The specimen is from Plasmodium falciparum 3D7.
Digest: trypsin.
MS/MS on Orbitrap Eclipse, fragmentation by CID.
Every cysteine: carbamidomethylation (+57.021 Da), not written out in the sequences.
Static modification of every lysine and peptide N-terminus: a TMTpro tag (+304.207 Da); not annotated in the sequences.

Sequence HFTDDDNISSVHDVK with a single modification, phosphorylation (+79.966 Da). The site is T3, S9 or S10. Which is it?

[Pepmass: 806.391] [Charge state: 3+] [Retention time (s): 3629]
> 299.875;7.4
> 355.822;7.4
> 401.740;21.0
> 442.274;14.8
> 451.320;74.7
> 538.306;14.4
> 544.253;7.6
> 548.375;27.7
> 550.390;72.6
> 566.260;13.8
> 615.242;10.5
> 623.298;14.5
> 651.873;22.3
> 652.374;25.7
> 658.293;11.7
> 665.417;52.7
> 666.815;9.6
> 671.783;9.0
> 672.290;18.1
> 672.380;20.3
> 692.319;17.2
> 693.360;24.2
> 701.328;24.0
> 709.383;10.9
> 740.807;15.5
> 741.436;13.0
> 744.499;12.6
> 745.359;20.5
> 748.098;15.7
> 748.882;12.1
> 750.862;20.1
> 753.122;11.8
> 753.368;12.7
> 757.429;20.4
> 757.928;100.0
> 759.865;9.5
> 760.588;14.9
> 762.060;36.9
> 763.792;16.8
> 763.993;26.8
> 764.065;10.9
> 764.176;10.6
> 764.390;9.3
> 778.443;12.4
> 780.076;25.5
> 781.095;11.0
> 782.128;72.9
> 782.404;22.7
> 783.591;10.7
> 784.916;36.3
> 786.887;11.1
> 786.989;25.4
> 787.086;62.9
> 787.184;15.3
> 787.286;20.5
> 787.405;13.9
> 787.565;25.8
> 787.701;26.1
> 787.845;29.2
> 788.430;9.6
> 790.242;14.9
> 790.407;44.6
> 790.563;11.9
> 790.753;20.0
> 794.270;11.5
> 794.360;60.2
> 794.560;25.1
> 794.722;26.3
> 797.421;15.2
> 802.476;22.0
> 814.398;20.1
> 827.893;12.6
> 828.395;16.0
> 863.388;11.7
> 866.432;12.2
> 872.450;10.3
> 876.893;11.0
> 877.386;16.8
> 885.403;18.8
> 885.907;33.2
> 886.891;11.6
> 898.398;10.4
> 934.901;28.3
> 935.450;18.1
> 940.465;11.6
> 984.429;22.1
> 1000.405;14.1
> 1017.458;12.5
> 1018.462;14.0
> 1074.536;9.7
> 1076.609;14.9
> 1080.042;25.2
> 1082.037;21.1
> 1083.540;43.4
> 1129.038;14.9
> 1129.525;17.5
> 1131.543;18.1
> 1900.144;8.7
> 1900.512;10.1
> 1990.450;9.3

The modification is placed on T3, which gives HFT(ph)DDDNISSVHDVK. Agreement with y7++ at 538.306, y9++ at 651.873 and b5 at 1000.405 is found for T3 but not for S9. The evidence from y7++ at 538.306, y9++ at 651.873 and b5 at 1000.405 fits T3 and not S10.

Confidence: 99%
Peak assignments:
401.740,y4++
442.274,b1
451.320,y1
538.306,y7++
550.390,y2
566.260,b7-H3PO4++
615.242,b7++
651.873,y9++
652.374,y9++ 13C
665.417,y3
671.783,b8++
672.380,b3-H3PO4
709.383,y10++
787.405,b4-H3PO4
802.476,y4
827.893,b12-H3PO4++
828.395,b12-H3PO4++ 13C
876.893,b12++
885.403,b13-H3PO4++
885.907,b13-H3PO4++ 13C
1000.405,b5
1017.458,b6-H3PO4
1018.462,b6-H3PO4 13C